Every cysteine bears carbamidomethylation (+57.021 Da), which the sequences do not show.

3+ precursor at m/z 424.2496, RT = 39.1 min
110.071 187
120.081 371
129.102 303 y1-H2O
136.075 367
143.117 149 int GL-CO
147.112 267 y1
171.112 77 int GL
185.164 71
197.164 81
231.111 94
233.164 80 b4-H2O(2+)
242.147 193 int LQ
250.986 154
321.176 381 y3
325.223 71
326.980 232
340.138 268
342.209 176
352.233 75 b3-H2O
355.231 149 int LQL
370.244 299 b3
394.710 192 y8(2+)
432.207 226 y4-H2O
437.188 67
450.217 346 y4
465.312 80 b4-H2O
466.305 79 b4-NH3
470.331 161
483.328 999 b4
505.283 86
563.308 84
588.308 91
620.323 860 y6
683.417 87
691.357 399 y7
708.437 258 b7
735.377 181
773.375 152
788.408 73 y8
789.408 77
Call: KLQLPAGLESSK [confident, 99%]
Modified residues: none | Precursor error: -1.8 ppm | Species: Homo sapiens | Residues whose order the peaks leave open: K1-Q3

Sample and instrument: Sample origin: Homo sapiens. Digestion of the proteins employed trypsin. Fragmentation method: HCD.